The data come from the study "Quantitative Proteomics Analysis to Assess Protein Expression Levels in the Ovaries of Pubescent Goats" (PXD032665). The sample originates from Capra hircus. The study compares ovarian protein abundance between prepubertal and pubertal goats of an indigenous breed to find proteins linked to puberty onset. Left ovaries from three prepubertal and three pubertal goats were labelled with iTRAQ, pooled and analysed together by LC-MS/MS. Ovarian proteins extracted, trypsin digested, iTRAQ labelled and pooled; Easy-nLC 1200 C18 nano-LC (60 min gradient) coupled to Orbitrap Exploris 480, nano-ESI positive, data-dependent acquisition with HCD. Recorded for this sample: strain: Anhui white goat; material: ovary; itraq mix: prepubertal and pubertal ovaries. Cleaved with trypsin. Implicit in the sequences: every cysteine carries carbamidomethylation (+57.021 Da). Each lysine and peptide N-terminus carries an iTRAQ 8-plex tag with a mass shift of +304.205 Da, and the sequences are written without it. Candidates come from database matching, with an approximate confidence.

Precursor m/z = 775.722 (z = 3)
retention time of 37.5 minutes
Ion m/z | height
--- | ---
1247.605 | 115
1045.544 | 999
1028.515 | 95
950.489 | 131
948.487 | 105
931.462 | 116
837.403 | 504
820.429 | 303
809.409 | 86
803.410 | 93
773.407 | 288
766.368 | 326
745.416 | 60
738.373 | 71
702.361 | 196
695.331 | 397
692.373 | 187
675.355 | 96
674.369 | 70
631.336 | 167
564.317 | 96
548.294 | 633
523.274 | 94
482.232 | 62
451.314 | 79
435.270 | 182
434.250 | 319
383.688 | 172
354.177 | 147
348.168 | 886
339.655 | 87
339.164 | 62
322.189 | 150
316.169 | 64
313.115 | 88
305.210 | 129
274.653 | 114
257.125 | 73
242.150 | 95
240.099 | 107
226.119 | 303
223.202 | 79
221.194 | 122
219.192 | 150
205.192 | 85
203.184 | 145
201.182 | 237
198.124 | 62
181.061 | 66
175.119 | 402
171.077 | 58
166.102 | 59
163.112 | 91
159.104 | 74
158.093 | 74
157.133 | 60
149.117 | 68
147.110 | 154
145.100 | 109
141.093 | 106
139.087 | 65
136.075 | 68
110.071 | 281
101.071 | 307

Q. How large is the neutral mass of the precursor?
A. In daltons, 2324.144, from (m/z − 1.00728) × 3.

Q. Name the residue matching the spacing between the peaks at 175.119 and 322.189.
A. The distance between the peaks is 147.070, which fits the residue mass of phenylalanine (F), 147.068.

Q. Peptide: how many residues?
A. Number of residues: 17.

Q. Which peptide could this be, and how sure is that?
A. ENM[Oxidation]AALQSDPQQQELFR
Estimated confidence: 99%
Next best: none

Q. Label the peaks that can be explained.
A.
m/z 101.071: Imm-Q
m/z 158.093: y1-NH3
m/z 175.119: y1
m/z 198.124: internal PQ-CO
m/z 226.119: internal PQ
m/z 242.150: internal LQ
m/z 257.125: internal QQ
m/z 305.210: intact tag
m/z 322.189: y2
m/z 354.177: internal PQQ
m/z 434.250: b1
m/z 435.270: y3
m/z 482.232: internal PQQQ
m/z 523.274: y8++
m/z 548.294: b2
m/z 564.317: y4
m/z 631.336: b3-CH4SO
m/z 674.369: y5-H2O
m/z 675.355: y5-NH3
m/z 692.373: y5
m/z 695.331: b3
m/z 738.373: a4
m/z 766.368: b4
m/z 773.407: b5-CH4SO
m/z 803.410: y6-NH3
m/z 809.409: a5
m/z 820.429: y6
m/z 837.403: b5
m/z 931.462: y7-NH3
m/z 948.487: y7
m/z 950.489: b6
m/z 1028.515: y8-NH3
m/z 1045.544: y8
m/z 1247.605: y10

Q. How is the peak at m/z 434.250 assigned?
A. Ion: b1. m/z: 434.250. Corresponds to the first residue (E), charge 1+.

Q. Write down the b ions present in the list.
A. b1, b2, b3, b4, b5 and b6.

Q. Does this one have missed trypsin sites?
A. Missed cleavages: none.

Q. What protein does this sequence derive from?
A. Very long-chain specific acyl-CoA dehydrogenase, mitochondrial (ACADVL, A0A452G2D9), residues 616 to 632.